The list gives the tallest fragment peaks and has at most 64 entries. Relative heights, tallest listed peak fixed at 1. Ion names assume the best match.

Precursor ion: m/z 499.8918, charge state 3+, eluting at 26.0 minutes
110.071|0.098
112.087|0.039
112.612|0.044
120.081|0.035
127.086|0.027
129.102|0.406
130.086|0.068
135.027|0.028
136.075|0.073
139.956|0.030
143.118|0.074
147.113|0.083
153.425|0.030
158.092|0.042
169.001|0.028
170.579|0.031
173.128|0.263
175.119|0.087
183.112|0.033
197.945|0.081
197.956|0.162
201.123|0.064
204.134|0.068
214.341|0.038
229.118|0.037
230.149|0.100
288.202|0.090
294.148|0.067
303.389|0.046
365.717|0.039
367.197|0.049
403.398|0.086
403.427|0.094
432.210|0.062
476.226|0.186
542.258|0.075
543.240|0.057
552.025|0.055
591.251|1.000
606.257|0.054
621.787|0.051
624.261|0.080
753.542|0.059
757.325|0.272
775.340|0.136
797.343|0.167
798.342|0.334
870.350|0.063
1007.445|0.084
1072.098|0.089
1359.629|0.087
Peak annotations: {"147.11": "y1 +K", "294.15": "y2 +M[Oxidation]", "624.26": "y5 +QSD", "476.23": "b3 +[Carbamidomethyl]-RFD", "591.25": "b4 +D", "775.34": "b6 +PS", "129.10": "y1-H2O", "130.09": "y1-NH3", "230.15": "y2-CH4SO", "432.21": "y4-CH4SO", "606.26": "y5-H2O", "757.33": "b6-H2O", "112.09": "R-NH3 immonium", "120.08": "F immonium"}
Peptide: [Carbamidomethyl]-RFDDPSVQSDM[Oxidation]K (0.70) / something unlisted (0.30)

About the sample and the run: The biological source of the sample is Schistosoma mansoni. Sample conditions: material: esophageal fragment of adult worm; time: adult, 45 days after mouse infection. Protease for the digest: trypsin. Measurements were performed with Q Exactive HF as the instrument.